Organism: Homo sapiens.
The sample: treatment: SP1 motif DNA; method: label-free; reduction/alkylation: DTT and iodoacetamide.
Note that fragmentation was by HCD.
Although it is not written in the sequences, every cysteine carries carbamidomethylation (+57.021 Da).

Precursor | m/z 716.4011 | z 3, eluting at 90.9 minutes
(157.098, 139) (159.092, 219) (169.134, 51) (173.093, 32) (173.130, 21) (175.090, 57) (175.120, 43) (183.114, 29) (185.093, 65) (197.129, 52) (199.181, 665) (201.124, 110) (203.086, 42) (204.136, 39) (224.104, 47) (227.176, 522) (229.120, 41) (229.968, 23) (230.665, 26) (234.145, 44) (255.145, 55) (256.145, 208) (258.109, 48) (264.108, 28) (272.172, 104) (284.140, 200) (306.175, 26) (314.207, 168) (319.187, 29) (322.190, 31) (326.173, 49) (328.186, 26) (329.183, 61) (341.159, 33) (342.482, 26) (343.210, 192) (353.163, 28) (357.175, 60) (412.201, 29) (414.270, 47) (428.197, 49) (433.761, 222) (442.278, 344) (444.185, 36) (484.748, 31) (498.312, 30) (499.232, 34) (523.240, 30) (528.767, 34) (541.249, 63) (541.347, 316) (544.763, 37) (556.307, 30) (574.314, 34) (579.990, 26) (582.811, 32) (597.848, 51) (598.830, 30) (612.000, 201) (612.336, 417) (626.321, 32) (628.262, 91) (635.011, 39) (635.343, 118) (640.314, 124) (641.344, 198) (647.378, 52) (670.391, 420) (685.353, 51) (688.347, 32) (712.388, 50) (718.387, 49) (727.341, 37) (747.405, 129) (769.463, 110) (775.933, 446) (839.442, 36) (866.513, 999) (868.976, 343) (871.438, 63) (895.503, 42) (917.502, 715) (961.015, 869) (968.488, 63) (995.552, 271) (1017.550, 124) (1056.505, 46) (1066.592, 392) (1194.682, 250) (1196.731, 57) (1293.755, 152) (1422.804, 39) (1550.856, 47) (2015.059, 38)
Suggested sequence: ILSPWGAEVKAEPVEVVAPR, 0.99
Modified residues: none; Calculated monoisotopic mass: 2146.1786 Da; Bond coverage: 18 of 19
Assignments:
mz,ion
157.098,internal SP-CO
159.092,immonium W
169.134,internal PV-CO
173.130,internal LS-CO
175.120,y1
183.114,internal LS-H2O
185.093,internal SP
197.129,internal PV
199.181,a2
201.124,internal LS
227.176,b2
229.120,internal EV
255.145,y2-NH3
256.145,internal PW-CO
258.109,internal GAE
272.172,y2
284.140,internal PW
314.207,b3
326.173,internal EPV
328.186,internal VEV
329.183,internal KAE
341.159,internal PWG
343.210,y3
357.175,internal GAEV
412.201,internal PWGA
428.197,internal SPWG
433.761,y8^2
442.278,y4
541.347,y5
597.848,y11^2
612.000,y17^3
612.336,y17^3 iso1
640.314,internal PWGAEV
641.344,b12^2
647.378,y12^2
670.391,y6
769.463,y7
775.933,y15^2
866.513,y8
868.976,y16^2
917.502,y17^2
961.015,y18^2
995.552,y9
1017.550,y19^2
1066.592,y10
1194.682,y11
1293.755,y12
1422.804,y13
1550.856,y15